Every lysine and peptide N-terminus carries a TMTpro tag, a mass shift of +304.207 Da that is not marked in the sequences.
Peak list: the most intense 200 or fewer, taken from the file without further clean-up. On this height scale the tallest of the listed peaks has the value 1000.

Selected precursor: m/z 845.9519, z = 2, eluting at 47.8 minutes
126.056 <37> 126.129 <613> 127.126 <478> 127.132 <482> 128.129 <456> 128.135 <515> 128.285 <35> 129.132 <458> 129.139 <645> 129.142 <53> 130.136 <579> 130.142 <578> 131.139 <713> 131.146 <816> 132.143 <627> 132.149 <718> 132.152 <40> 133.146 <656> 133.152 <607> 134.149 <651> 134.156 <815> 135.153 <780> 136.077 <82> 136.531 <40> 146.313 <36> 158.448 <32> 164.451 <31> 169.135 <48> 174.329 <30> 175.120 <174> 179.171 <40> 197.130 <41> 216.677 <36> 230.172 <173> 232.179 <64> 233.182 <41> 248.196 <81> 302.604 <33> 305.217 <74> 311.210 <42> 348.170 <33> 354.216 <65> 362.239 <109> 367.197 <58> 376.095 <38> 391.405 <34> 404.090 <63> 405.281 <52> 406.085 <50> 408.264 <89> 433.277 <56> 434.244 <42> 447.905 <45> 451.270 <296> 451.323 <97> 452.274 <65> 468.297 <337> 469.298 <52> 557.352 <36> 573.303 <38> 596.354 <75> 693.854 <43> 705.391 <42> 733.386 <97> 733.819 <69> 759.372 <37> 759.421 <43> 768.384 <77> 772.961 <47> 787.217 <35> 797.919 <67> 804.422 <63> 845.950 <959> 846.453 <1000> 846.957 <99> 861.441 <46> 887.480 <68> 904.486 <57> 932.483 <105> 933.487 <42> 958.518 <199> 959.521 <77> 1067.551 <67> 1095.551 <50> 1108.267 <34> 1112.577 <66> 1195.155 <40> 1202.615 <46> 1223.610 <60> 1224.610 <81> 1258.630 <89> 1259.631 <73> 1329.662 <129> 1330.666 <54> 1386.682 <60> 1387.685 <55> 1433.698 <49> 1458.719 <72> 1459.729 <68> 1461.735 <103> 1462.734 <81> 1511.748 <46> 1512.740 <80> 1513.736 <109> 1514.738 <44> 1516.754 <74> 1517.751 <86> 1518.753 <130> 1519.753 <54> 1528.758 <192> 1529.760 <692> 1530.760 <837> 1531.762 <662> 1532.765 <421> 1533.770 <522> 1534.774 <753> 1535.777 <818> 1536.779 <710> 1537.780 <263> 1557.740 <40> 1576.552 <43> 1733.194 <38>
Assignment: GAGGGEAGAYQPPVR
Match probability: 99%
Alternatives: -
Modified residues: only the fixed ones
Precursor error: +7.9 ppm
Matched intensity: 64%
Bonds covered: 9 of 14
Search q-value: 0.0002
Organism: Mus musculus
Neutral mass: 1689.889 Da
Marked peaks:
* 846.453 = precursor^2 13C
* 845.950 = precursor^2
* 131.146 = reporter ion
* 134.156 = reporter ion
* 135.153 = reporter ion
* 132.149 = reporter ion
* 131.139 = reporter ion
* 133.146 = reporter ion
* 134.149 = reporter ion
* 129.139 = reporter ion
* 132.143 = reporter ion
* 126.129 = reporter ion
* 133.152 = reporter ion
* 130.136 = reporter ion
* 130.142 = reporter ion
* 128.135 = reporter ion
* 127.132 = reporter ion
* 127.126 = reporter ion
* 129.132 = reporter ion
* 128.129 = reporter ion
* 468.297 = y4
* 451.270 = y4-NH3
* 958.518 = y9
* 175.120 = y1
* 1329.662 = y14
* 362.239 = b1
* 932.483 = b9
* 846.957 = precursor^2 13C2
* 733.386 = b6
* 1258.630 = y13
* 136.077 = Y immonium
* 1224.610 = b11 13C
* 959.521 = y9 13C
* 596.354 = y5
* 305.217 = intact tag
* 1259.631 = y13 13C
* 887.480 = y8
* 1067.551 = a10
* 354.216 = y3-NH3
* 452.274 = y4-NH3 13C
* 804.422 = b7
* 1223.610 = b11
* 904.486 = a9
* 433.277 = b2
* 1330.666 = y14 13C
* 129.142 = reporter ion
* 469.298 = y4 13C
* 405.281 = a2
* 1095.551 = b10
* 861.441 = b8
* 759.421 = y6
* 705.391 = a6
* 933.487 = b9 13C
* 132.152 = reporter ion

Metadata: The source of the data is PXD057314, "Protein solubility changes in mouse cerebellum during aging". The specimen is from Mus musculus. Sample conditions: run type: fraction series; material: cerebellum; fraction: 42. Digestion protease: trypsin. Mass spectrometer Orbitrap Exploris 480, fragmentation HCD.